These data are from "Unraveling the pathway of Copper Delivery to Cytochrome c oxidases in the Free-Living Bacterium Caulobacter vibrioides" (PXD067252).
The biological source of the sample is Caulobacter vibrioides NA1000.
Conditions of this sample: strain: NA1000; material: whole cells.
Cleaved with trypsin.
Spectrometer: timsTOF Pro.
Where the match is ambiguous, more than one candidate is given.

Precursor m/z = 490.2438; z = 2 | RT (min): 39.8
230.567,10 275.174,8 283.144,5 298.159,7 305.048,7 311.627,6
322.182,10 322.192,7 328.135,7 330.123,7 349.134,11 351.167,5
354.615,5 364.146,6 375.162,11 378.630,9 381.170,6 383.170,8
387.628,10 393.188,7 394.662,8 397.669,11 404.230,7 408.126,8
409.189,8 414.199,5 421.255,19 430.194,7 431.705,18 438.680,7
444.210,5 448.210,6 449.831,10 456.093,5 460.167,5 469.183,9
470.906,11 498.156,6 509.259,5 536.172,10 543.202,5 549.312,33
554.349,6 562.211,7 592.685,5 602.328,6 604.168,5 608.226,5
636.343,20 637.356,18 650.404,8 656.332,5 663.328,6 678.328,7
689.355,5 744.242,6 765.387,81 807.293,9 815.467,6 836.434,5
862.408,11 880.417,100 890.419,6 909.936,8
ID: VDESQVFR - high
PTMs: none; Molecular formula: C42H66N12O15; Monoisotopic mass: 978.4771 Da; Protein: Glucose-6-phosphate 1-dehydrogenase (zwf, A0A0H3C940); Position in protein: 167-174; Order taken from the database: F7-R8
Peak annotations:
y(2)	322.192
y(3)-NH3	404.230
y(3)	421.255
y(7)-H2O²⁺	431.705
internal ESQV	444.210
internal DESQ	460.167
y(4)	549.312
y(5)	636.343
y(6)	765.387
y(7)-H2O	862.408
y(7)	880.417